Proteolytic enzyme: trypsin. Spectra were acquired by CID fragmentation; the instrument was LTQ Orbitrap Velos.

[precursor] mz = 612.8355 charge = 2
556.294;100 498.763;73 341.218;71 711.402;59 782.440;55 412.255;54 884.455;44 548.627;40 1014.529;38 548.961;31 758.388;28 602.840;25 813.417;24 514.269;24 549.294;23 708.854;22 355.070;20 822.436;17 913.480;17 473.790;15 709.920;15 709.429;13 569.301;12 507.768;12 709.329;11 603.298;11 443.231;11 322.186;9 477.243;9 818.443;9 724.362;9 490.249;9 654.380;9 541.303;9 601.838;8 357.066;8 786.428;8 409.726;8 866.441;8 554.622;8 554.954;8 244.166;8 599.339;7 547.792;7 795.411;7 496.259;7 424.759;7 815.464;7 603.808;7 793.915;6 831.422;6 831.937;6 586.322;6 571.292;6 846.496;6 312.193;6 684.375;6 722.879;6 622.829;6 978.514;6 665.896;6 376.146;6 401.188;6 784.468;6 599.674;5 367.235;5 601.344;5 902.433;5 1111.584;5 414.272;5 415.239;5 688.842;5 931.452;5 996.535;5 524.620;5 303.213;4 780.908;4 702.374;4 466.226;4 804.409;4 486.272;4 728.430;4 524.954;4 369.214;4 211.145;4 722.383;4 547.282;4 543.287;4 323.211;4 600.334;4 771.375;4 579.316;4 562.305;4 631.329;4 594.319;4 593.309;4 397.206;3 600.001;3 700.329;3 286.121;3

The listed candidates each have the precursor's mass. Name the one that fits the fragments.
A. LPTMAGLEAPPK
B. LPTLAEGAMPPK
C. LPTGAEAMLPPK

It's A: LPTMAGLEAPPK. Matched fragment ions of the b and y series: 20 for A, 11 for B and 13 for C.

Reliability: high
Annotation: 556.294 -> y11 2+; 498.763 -> y10-H2O 2+; 341.218 -> y3; 711.402 -> y7; 782.440 -> y8; 412.255 -> y4; 884.455 -> b9; 1014.529 -> y10; 813.417 -> b8; 514.269 -> b5; 913.480 -> y9; 507.768 -> y10 2+; 443.231 -> b4; 654.380 -> y6; 541.303 -> y5; 866.441 -> b9-H2O; 244.166 -> y2; 795.411 -> b8-H2O; 496.259 -> b5-H2O; 571.292 -> b6; 312.193 -> b3; 684.375 -> b7; 401.188 -> internal PTMA; 1111.584 -> y11; 415.239 -> a4; 486.272 -> a5; 211.145 -> b2